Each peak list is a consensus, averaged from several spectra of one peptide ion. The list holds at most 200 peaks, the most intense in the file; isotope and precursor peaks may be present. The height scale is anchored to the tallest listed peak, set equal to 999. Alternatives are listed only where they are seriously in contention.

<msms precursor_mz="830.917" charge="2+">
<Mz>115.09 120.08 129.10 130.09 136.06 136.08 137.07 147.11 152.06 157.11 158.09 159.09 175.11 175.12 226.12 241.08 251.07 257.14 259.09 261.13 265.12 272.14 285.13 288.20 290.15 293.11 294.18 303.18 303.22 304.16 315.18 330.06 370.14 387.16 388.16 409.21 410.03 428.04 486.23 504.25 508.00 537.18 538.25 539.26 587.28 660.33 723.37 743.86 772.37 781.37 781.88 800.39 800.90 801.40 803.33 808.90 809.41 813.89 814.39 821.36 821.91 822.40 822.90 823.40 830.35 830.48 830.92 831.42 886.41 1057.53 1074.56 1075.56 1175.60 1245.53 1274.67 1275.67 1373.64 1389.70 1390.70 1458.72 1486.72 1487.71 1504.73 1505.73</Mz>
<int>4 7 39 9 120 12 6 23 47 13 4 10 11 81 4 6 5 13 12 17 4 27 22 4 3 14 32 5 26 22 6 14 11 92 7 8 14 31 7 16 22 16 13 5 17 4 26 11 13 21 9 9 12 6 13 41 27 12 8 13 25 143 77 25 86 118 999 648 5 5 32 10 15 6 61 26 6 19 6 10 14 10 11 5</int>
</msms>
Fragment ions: prec 2+ 830.92, prec 2+ isotope 831.42, prec-NH3 2+ 822.40, b3 387.16, y1 175.12, prec-NH3 2+ isotope 822.90, y12 1274.67, y10 1074.56, b2 272.14, y12 isotope 1275.67, prec-H2O 2+ 821.91, prec-NH3 2+ 2nd isotope 823.40, y13 1389.70, b5 587.28, y11 1175.60, b14 1486.72, y1-H2O 157.11, b14 2+ 743.86, b3-NH3 370.14, y14 1504.73, y10 isotope 1075.56, a14 1458.72, b14 isotope 1487.71, b3 isotope 388.16, b4 486.23, y13 isotope 1390.70, b12 1245.53, y10-NH3 1057.53, y14 isotope 1505.73, b8 886.41, y1-NH3 158.09, y2 288.20
Peptide candidates:
* RDDVTPMAMGGNKLR (99%)
PTMs: none
Formula: C67H117N23O22S2
Calculated mass: 1659.8185 Da
Bonds covered: 9 of 14
From protein: D-cysteine desulfhydrase (dcyD, P76316)

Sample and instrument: In terms of species, the sample is from Escherichia coli. Fragmentation: HCD.